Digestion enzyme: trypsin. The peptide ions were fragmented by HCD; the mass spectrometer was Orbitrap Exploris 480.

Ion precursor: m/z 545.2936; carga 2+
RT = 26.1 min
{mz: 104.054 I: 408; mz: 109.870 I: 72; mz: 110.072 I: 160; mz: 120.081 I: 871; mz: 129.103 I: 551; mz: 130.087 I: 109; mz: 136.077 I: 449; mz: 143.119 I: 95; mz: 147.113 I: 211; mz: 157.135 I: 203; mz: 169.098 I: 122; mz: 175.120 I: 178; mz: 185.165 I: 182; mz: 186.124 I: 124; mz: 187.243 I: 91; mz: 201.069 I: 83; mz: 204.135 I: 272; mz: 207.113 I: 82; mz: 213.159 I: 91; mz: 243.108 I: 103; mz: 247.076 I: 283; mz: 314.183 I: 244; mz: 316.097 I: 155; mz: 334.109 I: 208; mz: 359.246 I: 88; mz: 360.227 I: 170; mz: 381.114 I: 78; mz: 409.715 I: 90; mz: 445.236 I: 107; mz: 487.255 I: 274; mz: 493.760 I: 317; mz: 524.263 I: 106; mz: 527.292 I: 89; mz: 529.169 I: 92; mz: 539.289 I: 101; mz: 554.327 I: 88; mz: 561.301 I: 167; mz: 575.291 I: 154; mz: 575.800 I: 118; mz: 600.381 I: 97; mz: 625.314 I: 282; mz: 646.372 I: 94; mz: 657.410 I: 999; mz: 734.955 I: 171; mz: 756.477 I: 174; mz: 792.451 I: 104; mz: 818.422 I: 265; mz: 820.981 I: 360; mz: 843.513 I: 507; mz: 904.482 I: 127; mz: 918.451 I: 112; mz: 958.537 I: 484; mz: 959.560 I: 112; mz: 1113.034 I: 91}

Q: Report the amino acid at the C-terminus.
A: R, that is, arginine.

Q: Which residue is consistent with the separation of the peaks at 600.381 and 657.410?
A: Measured gap 57.029 versus residue mass 57.021: a match to glycine (G).

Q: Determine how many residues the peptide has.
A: It contains 10 residues.

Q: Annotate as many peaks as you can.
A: 175.120 [y1 +R]; 359.246 [y3 +LA]; 600.381 [y5 +QL]; 657.410 [y6 +G]; 756.477 [y7 +V]; 843.513 [y8 +S]; 958.537 [y9 +D]; 247.076 [b2 +MD]; 334.109 [b3 +S]; 316.097 [b3-H2O]; 104.054 [Imm-M]

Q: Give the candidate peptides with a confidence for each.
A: MDSVGQLLAR - 99%

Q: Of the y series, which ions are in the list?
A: y1, y3, y5, y6, y7, y8 and y9.

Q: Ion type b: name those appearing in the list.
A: b2 and b3.

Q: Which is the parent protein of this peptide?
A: Helix-turn-helix domain (DEACI_3183, A0A8S0WI15), residues 1 to 10 (other genes whose proteins hold it: 2).